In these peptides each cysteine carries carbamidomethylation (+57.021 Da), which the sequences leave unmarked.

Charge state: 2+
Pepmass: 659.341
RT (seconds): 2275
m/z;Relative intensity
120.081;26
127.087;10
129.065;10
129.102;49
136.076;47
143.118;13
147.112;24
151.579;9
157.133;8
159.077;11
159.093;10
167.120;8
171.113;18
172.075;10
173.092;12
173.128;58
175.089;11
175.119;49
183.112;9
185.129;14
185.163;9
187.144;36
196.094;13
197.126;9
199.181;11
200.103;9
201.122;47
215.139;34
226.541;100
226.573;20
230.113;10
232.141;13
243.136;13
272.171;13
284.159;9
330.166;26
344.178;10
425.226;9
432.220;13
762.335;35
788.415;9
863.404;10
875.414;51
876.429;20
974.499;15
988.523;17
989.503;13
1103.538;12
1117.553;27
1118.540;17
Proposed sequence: TVEIINTDAEGR
Chance of being right: 0.45
Could also be: TVEILNTDAEGR (confidence 0.45)
Observed mass: 1316.667 Da
What each peak is (best match):
173.128 → a2+
175.119 → y1+
183.112 → b2-H2O+
201.122 → b2+
232.141 → y2+
330.166 → b3+
432.220 → y4+
762.335 → y7+
875.414 → y8+
988.523 → y9+
1117.553 → y10+

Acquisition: Sample conditions: material: tomb wall material. Proteins were subjected to digestion with trypsin. Setup: Orbitrap Exploris 480, HCD.